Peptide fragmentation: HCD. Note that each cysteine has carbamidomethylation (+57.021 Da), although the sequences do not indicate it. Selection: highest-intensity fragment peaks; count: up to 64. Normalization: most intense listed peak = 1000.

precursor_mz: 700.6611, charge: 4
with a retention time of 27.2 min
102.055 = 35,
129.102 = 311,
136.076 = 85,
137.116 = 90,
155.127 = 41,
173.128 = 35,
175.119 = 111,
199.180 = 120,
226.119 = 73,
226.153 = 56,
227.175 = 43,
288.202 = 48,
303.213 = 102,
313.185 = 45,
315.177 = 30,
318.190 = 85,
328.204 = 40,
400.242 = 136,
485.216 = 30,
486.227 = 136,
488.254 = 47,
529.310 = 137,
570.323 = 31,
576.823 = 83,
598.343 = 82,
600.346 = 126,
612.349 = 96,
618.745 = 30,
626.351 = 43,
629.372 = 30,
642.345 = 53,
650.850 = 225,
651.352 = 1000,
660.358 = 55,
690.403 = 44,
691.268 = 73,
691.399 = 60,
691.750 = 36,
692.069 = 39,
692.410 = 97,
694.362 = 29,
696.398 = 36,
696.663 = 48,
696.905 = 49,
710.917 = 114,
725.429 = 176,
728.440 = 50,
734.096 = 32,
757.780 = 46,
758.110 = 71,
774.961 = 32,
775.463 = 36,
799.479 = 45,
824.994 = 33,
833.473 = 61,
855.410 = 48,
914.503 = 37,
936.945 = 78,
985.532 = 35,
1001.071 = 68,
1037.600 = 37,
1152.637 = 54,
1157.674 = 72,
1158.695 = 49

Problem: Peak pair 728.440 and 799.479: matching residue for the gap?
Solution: Gap of 71.039 observed, consistent with residue mass 71.037 for alanine (A).

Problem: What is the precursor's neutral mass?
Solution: By the relation M = (m/z − 1.00728) × 4, M is 2798.615 Da.

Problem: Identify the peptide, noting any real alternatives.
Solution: SARPSILPSKDVKPKPIADAKAPEKR - secure, 99%

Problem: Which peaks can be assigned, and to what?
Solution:
| m/z | ion |
|---|---|
| 102.055 | Imm-E |
| 175.119 | y1 |
| 303.213 | y2 |
| 313.185 | int PSK |
| 315.177 | b3 |
| 400.242 | y7^2+ |
| 529.310 | y4 |
| 576.823 | b11^2+ |
| 598.343 | y11^2+ |
| 600.346 | y5 |
| 612.349 | b6 |
| 626.351 | b12^2+ |
| 629.372 | b18^3+ |
| 690.403 | b13^2+ |
| 691.399 | b20^3+ |
| 692.410 | y19^3+ |
| 696.398 | precursor-NH3^4+ |
| 710.917 | y13^2+ |
| 725.429 | b7 |
| 728.440 | y6 |
| 734.096 | b21^3+ |
| 757.780 | b22^3+ |
| 758.110 | b22^3+ M+1 |
| 774.961 | y14^2+ |
| 775.463 | y14^2+ M+1 |
| 799.479 | y7 |
| 914.503 | y8 |
| 985.532 | y9 |
| 1001.071 | b19^2+ |
| 1037.600 | b10 |
| 1152.637 | b11 |

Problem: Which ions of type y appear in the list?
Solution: y1, y2, y4, y5, y6, y7, y8, y9, y11, y13, y14 and y19.

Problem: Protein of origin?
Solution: Microtubule-associated protein 4 (MAP4, P27816), residues 760 to 785.